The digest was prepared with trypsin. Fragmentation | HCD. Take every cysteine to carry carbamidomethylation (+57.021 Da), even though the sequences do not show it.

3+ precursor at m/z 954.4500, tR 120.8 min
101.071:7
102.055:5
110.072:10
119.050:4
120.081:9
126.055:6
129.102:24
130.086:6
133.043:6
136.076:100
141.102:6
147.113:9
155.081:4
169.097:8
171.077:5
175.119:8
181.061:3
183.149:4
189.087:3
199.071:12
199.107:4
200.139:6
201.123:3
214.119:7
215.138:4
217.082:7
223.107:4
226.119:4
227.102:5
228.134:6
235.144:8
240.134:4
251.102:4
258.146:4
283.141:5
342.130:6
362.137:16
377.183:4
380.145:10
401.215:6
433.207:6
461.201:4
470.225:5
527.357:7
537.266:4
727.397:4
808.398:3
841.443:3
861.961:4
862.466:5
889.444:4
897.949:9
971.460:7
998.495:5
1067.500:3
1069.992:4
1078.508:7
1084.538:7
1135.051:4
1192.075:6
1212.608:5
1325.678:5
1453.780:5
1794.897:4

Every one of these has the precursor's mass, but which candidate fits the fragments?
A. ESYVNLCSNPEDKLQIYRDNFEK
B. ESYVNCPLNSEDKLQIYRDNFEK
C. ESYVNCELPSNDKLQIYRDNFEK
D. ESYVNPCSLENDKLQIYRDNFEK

Which one? A, ESYVNLCSNPEDKLQIYRDNFEK. The matched b and y ions number 17 for A, 13 for B, 13 for C and 13 for D.

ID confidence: 0.99
Explained peaks: imm. Q = 101.07 | a1 = 102.06 | imm. F = 120.08 | y1-18 = 129.10 | y1-17 = 130.09 | imm. C(cam) = 133.04 | imm. Y = 136.08 | y1 = 147.11 | a2 = 189.09 | b2-18 = 199.07 | int. PE-28 = 199.11 | int. NL-28 = 200.14 | int. VN = 214.12 | b2 = 217.08 | int. SY-28 = 223.11 | int. PE = 227.10 | int. NL = 228.13 | int. SY = 251.10 | y2-18 = 258.15 | int. PED = 342.13 | b3-18 = 362.14 | int. YVN = 377.18 | b3 = 380.15 | b4-18 = 461.20 | int. PEDK = 470.23 | y4 = 537.27 | y11(2+) = 727.40 | y6 = 808.40 | y14-17(2+) = 889.44 | y14(2+) = 897.95 | y7 = 971.46 | y16(2+) = 998.50 | y8-17 = 1067.50 | y17-17(2+) = 1069.99 | y17(2+) = 1078.51 | y8 = 1084.54 | y18(2+) = 1135.05 | y19(2+) = 1192.08 | y9 = 1212.61 | y10 = 1325.68 | y11 = 1453.78 | y14 = 1794.90